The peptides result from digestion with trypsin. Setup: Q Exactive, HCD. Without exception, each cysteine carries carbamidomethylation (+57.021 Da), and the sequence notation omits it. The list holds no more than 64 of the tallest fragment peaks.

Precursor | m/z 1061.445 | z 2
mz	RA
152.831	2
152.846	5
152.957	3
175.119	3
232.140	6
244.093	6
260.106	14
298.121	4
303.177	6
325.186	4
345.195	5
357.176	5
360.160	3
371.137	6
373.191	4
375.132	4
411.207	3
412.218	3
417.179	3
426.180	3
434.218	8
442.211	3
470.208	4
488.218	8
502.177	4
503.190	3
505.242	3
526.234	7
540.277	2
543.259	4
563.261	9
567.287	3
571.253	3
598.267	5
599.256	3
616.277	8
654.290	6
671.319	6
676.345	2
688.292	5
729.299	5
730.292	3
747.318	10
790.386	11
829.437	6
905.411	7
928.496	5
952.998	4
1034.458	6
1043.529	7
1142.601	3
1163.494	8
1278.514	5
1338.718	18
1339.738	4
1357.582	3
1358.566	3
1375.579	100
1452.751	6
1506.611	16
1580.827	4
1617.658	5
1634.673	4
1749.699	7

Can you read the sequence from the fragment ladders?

The precursor sits at m/z 1061.445 with charge 2+, so the neutral mass is 2120.875 Da.

With water plus a proton (19.018) as the starting point, the y ladder from the C-terminus reads:
y1 175.119: +156.101 = R
y2 232.140: +57.021 = G
y3 303.177: +71.037 = A
y4 434.218: +131.041 = M
y5 563.261: +129.043 = E
y6 676.345: +113.084 = L/I
y7 790.386: +114.041 = N
y8 905.411: +115.025 = D
y9 1034.458: +129.047 = E
y10 1163.494: +129.036 = E
y11 1278.514: +115.020 = D
y12 1375.579: +97.065 = P
y13 1506.611: +131.032 = M
y14 1634.673: +128.062 = Q
y15 1749.699: +115.026 = D
Step from the final y ion to the whole peptide (MH+): 372.18 = unidentified residues

b ladder as read from the N-terminus, with a proton (1.007) as the base:
b 260.106: +259.099 = a mass that would fit C(+57.02) + V, or M + Q
b 373.191: +113.085 = L/I
b 488.218: +115.027 = D
b 616.277: +128.059 = Q
b 747.318: +131.041 = M

The steps fix (259.099 Da)LDQMPDEEDNLEMAGR, where a mass stands for residues that they leave open. L is written for L/I.

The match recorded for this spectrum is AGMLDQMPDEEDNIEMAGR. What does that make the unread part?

259.099 Da is AGM, whose residues add up to 259.099.
Peptide mass: 2120.881 Da (calculated).

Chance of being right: 99%
Fragment annotation:
  175.119 y1 +R
  232.140 y2 +G
  303.177 y3 +A
  434.218 y4 +M
  563.261 y5 +E
  676.345 y6 +I
  790.386 y7 +N
  905.411 y8 +D
  1034.458 y9 +E
  1163.494 y10 +E
  1278.514 y11 +D
  1375.579 y12 +P
  688.292 y12^2
  1506.611 y13 +M
  1634.673 y14 +Q
  1749.699 y15 +D
  260.106 b3 +AGM
  373.191 b4 +L
  488.218 b5 +D
  616.277 b6 +Q
  747.318 b7 +M
  1357.582 y12-H2O
  1358.566 y12-NH3
  1617.658 y14-NH3
  470.208 b5-H2O
  598.267 b6-H2O
  599.256 b6-NH3
  729.299 b7-H2O
  730.292 b7-NH3
  345.195 a4
  244.093 int DQ
  357.176 int LDQ
  360.160 int MLD
  375.132 int DQM
  417.179 int GMLD